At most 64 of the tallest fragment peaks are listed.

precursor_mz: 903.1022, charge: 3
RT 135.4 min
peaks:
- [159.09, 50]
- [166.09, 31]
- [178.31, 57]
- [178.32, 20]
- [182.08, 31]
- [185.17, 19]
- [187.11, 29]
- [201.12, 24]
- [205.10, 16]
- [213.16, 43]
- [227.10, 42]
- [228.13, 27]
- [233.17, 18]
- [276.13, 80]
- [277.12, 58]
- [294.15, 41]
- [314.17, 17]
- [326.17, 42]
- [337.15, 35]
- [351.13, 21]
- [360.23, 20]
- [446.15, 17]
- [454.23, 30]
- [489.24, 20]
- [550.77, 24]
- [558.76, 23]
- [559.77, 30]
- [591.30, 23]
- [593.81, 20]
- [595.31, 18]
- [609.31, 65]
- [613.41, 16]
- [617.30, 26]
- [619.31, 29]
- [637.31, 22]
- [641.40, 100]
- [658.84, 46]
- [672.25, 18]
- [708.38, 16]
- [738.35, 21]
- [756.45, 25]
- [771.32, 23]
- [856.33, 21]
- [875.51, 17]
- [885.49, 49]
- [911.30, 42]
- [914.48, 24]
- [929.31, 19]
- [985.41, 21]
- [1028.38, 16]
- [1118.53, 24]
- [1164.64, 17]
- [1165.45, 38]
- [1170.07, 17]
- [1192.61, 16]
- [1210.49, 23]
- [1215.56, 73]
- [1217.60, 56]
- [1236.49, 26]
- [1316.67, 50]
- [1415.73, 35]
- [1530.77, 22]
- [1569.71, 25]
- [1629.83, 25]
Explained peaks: 166.09 y1 +F; 294.15 y2 +Q; 619.31 y5 +PEV; 914.48 b8; 1118.53 b10 +TC; 559.77 b10++; 1217.60 b11 +V; 609.31 b11++; 1316.67 b12 +V; 658.84 b12++; 1415.73 b13 +V; 708.38 b13++; 1530.77 b14 +D; 1629.83 b15 +V; 276.13 y2-H2O; 277.12 y2-NH3; 550.77 b10-H2O++; 314.17 int. VVD; 326.17 int. PEV; 454.23 int. PEVQ
Call: MISRTPEVTCVVVDVSQEDPEVQF 0.90
Formula: C116H187N29O41S2 | Theoretical neutral mass: 2706.2881 Da | Precursor mass error: -1.2 ppm | Share of listed intensity explained: 37% | Order taken from the database: M1-V8, T9-C10, S16-D19, P20-V22

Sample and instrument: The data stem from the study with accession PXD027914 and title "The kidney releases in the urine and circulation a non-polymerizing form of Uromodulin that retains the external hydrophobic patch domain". Organism: Homo sapiens. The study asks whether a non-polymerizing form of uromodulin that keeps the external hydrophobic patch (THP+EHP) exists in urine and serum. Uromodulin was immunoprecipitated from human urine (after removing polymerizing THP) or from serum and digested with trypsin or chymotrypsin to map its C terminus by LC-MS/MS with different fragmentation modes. Sample conditions: method: Orbitrap Fusion Lumos, chymotrypsin digest, EThcD. The proteins underwent chymotrypsin digestion. Fragmentation = HCD.